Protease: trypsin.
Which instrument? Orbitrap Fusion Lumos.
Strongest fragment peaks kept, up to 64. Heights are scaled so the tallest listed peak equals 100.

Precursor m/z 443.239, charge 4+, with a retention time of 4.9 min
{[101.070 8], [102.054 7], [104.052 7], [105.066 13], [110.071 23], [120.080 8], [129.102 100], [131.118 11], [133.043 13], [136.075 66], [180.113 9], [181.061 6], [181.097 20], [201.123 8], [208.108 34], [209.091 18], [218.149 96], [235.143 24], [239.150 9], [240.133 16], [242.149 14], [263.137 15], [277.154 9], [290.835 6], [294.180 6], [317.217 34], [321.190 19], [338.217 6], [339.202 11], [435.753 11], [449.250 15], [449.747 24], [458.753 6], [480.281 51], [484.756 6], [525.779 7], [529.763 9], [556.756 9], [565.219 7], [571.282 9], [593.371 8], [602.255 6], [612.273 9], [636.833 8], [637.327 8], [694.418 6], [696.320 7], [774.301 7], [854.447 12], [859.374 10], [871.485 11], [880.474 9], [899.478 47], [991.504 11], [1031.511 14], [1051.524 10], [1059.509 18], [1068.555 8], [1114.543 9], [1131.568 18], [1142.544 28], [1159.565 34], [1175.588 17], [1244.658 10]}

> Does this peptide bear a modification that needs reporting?
Yes. Present: carbamidomethylation on C9.

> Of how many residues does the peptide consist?
15 residues.

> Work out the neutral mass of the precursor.
A neutral mass of 1768.927 Da follows from (m/z − 1.00728) × 4.

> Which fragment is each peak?
a1 101.07
imm H 110.07
y1-H2O 129.10
imm C(cam) 133.04
imm Y 136.08
y2-NH3 201.12
b2-H2O 208.11
b2-NH3 209.09
y2 218.15
int YV-CO 235.14
int LQ 242.15
int YV 263.14
int IY 277.15
y3 317.22
b3-H2O 321.19
b3 339.20
b4-H2O 449.25
b8-H2O++ 449.75
b8++ 458.75
y4 480.28
b9-H2O++ 529.76
y5 593.37
b11-H2O++ 636.83
b11-NH3++ 637.33
y6 694.42
y7 854.45
b8-NH3 899.48
y8 991.50
b9-NH3 1059.51
b10-H2O 1159.57
y10 1175.59

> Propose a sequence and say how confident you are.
{"QPLQKPSHC[Carbamidomethyl]TIYVAK": "confident"}

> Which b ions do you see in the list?
b3 and b8.

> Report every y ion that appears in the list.
y2, y3, y4, y5, y6, y7, y8 and y10.

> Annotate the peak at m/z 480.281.
The ion y4 accounts for m/z 480.281: the last 4 residues (YVAK), charge 1+.